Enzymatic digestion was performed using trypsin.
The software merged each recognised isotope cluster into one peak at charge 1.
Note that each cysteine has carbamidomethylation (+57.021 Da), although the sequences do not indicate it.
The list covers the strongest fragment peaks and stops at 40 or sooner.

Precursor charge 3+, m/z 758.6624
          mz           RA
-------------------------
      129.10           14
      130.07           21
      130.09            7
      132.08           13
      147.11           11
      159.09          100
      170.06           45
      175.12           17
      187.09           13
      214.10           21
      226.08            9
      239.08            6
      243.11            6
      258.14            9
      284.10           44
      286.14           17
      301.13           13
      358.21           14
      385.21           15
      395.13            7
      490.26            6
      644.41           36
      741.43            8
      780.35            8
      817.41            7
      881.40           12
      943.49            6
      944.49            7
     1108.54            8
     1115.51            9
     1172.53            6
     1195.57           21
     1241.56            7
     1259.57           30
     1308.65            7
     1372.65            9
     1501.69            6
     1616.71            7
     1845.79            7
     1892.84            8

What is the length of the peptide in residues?
The peptide is 19 residues long.

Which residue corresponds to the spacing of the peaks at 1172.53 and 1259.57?
Gap of 87.04 observed, consistent with residue mass 87.03 for serine (S).

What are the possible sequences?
{"WNQNDDEISGPHTTEQM[Oxidation]QK": "99%"}

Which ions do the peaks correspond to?
159.09 is W immonium; 284.10 is b2-NH3; 1259.57 is y11; 1195.57 is y11-CH4SO; 129.10 is y1-H2O; 358.21 is y3-CH4SO; 301.13 is b2; 881.40 is y7; 147.11 is y1; 258.14 is y2-NH3; 1372.65 is y12; 1115.51 is y9; 1108.54 is y10-CH4SO; 780.35 is y6; 1845.79 is y16; 1308.65 is y12-CH4SO; 1616.71 is y14; 1241.56 is y11-H2O; 817.41 is y7-CH4SO; 130.09 is y1-NH3; 1501.69 is y13; 243.11 is internal-NQ; 1172.53 is y10

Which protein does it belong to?
CD2 antigen cytoplasmic tail-binding protein 2 homolog (LOC118274300, A0A2H1VR29, Spodoptera frugiperda), residues 280 to 298.

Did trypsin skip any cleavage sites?
No site was missed.

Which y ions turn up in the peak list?
y1, y6, y7, y9, y10, y11, y12, y13, y14 and y16.

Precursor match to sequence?
The error is -0.1 ppm relative to the theoretical m/z of 758.6624.